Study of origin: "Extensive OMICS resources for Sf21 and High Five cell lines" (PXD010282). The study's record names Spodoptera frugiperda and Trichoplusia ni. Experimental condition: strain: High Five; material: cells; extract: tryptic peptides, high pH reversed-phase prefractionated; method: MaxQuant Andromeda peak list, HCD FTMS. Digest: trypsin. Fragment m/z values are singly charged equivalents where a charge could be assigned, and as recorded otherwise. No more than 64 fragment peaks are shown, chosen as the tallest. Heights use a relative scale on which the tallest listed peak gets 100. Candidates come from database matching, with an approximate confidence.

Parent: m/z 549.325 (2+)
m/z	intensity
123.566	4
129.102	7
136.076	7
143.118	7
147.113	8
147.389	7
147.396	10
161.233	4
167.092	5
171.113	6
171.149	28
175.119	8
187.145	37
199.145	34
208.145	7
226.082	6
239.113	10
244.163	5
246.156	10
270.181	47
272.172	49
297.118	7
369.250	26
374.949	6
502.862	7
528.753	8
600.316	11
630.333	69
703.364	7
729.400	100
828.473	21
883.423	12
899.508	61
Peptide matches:
#1 VVAVVGAAQGAR 99%
Mods: none | Calculated mass: 1096.6353 Da | Matched intensity: 65% | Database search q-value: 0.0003 | Species: Trichoplusia ni | Observed mass: 1096.635 Da | Order not fixed by the main ion series: G6-G10
Fragment annotation:
123.566	4	?
129.102	7	?
136.076	7	?
143.118	7	VA-CO internal
147.113	8	?
147.389	7	?
147.396	10	?
161.233	4	?
167.092	5	?
171.113	6	VA internal
171.149	28	a2
175.119	8	y1
187.145	37	?
199.145	34	b2
208.145	7	?
226.082	6	?
239.113	10	?
244.163	5	?
246.156	10	y2
270.181	47	b3
272.172	49	?
297.118	7	?
369.250	26	b4
374.949	6	?
502.862	7	?
528.753	8	?
600.316	11	?
630.333	69	y7
703.364	7	?
729.400	100	y8
828.473	21	y9
883.423	12	?
899.508	61	y10